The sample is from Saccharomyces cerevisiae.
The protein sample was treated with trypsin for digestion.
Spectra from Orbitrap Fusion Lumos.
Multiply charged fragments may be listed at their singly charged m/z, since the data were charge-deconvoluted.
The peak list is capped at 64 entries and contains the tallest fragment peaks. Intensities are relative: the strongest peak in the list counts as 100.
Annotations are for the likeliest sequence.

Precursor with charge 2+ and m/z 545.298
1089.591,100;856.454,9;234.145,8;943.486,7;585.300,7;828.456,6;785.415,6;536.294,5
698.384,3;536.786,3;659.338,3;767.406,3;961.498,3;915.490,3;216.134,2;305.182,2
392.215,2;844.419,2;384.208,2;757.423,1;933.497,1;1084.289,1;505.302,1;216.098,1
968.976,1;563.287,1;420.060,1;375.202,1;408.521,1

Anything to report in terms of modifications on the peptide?
Negative.

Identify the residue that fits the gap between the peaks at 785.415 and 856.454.
Difference 71.039, in line with alanine (A) (residue mass 71.037).

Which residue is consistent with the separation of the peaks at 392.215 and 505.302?
The observed gap, 113.087, agrees with the residue mass of leucine or isoleucine (L/I), 113.084.

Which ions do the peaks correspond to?
y2 +SK (234.15), y3 +A (305.18), y4 +S (392.22), y5 +L (505.30), y9 (933.50), b5 (585.30), b6 +L (698.38), b7 +S (785.42), b8 +A (856.45), b9 +S (943.49), y2-H2O (216.13), b7-H2O (767.41), b7-H2O(2+) (384.21), a7 (757.42), a8 (828.46), a9 (915.49), p-H2O(2+) (536.29), p-NH3(2+) (536.79), p (1089.59)

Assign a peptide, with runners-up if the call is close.
  RLEGELSASK [0.99]

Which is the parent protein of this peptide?
Protein SGM1 (SGM1, P47166), residues 607 to 616.